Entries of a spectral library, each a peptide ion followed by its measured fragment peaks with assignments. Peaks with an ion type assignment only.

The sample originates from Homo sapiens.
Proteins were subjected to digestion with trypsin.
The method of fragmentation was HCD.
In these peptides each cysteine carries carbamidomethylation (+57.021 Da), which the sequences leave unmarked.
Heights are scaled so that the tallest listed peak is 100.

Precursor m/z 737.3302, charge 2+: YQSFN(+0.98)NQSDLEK
(120.082 5) = immonium F, (129.103 4) = y1-H2O,
(130.087 3) = y1-NH3, (136.076 100) = immonium Y,
(147.113 5) = y1, (230.080 3) = internal N(+0.98)N,
(258.146 5) = y2-H2O, (275.104 24) = b2-NH3,
(276.156 5) = y2, (292.130 34) = b2,
(361.152 11) = b3-H2O, (362.133 4) = b3-NH3,
(379.162 9) = b3, (389.241 8) = y3,
(504.268 7) = y4, (591.301 12) = y5,
(646.797 3) = y11-H2O^2, (702.339 5) = y6-NH3,
(719.361 5) = y6, (816.378 3) = y7-NH3,
(833.403 23) = y7, (930.421 3) = y8-H2O,
(931.410 5) = y8-NH3, (948.430 29) = y8,
(1095.501 12) = y9, (1164.525 4) = y10-H2O,
(1182.535 33) = y10
Confidence: 98%

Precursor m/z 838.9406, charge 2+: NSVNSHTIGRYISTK
(110.072 16) = immonium H, (129.103 23) = y1-H2O,
(147.113 22) = y1, (202.083 24) = b2,
(283.140 30) = b3-H2O, (301.151 18) = b3,
(335.193 35) = y3, (615.304 18) = b11^2,
(671.848 15) = b12^2, (688.868 26) = y12^2,
(715.363 17) = b13^2, (738.404 19) = y13^2,
(824.465 40) = y7, (829.935 48) = prec-H2O^2,
(830.431 100) = prec-NH3^2, (937.549 37) = y8,
(1038.596 60) = y9, (1175.653 39) = y10,
(1262.687 28) = y11, (1314.689 15) = a12,
(1342.690 24) = b12, (1376.731 42) = y12
Confidence: 99%

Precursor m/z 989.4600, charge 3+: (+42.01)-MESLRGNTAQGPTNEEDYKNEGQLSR
(101.072 11) = immonium Q, (102.056 11) = immonium E,
(175.119 16) = y1, (262.151 19) = y2,
(375.235 10) = y3, (547.784 93) = y9^2,
(560.315 31) = y5, (605.296 24) = y10^2,
(659.317 20) = b5, (669.816 9) = y11^2,
(689.356 11) = y6, (791.360 10) = y13^2,
(803.401 55) = y7, (888.756 11) = y24^3,
(890.409 32) = y15^2, (918.920 40) = y16^2,
(919.425 60) = y16^2 iso1, (931.494 24) = y8,
(974.437 24) = y17-NH3^2, (982.946 11) = y17^2,
(983.785 100) = prec-NH3^3, (1002.468 41) = b9,
(1094.555 11) = y9, (1130.529 69) = b10,
(1187.546 26) = b11, (1209.579 22) = y10,
(1338.627 21) = y11, (1872.798 23) = b17
Confidence: 99%

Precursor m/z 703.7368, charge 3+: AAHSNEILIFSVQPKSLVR
(110.072 28) = immonium H, (120.081 27) = immonium F,
(175.120 17) = y1, (262.131 11) = b3-H2O,
(280.141 25) = b3, (331.127 8) = internal SNE,
(350.231 15) = y6^2, (367.173 7) = b4,
(405.257 9) = y7-H2O^2, (405.749 14) = y7-NH3^2,
(418.718 9) = b8^2, (474.306 10) = y4,
(507.312 8) = y9^2, (580.845 11) = y10^2,
(610.259 17) = b6, (656.376 39) = y17^3,
(693.935 7) = y12^2, (697.733 9) = prec-H2O^3,
(698.065 14) = prec-NH3^3, (699.454 100) = y6,
(723.344 26) = b7, (827.514 38) = y7,
(836.430 43) = b8, (915.536 15) = y16^2,
(926.583 13) = y8, (949.515 24) = b9,
(1013.616 27) = y9, (1160.687 34) = y10,
(1273.774 9) = y11
Confidence: 99%

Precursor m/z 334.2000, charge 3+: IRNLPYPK
(129.102 22) = y1-H2O, (130.086 12) = y1-NH3,
(136.075 8) = immonium Y, (147.112 22) = y1,
(226.154 19) = y2-H2O, (233.128 15) = internal PY-CO,
(244.164 100) = y2, (252.643 9) = y4^2,
(253.165 15) = b2-NH3, (261.122 8) = internal PY,
(270.191 18) = b2, (356.239 24) = a3,
(367.208 8) = b3-NH3, (384.234 87) = b3,
(407.227 15) = y3, (469.322 15) = a4,
(497.317 29) = b4, (504.280 19) = y4
Confidence: 90%

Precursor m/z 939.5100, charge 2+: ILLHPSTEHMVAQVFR
(110.072 28) = immonium H, (175.120 6) = y1,
(199.181 5) = a2, (223.156 8) = internal LH-CO,
(227.176 8) = b2, (235.120 6) = internal HP,
(251.152 7) = internal LH, (364.236 4) = internal LLH,
(449.325 22) = a4, (477.321 25) = b4,
(701.353 21) = y12^2, (760.880 15) = y13-H2O^2,
(769.883 16) = y13^2, (826.420 7) = y14^2,
(850.467 4) = y7, (882.969 5) = y15^2,
(930.994 4) = prec-NH3^2, (987.528 8) = y8,
(1217.617 4) = y10, (1304.642 9) = y11,
(1401.702 100) = y12, (1538.774 5) = y13
Confidence: 99%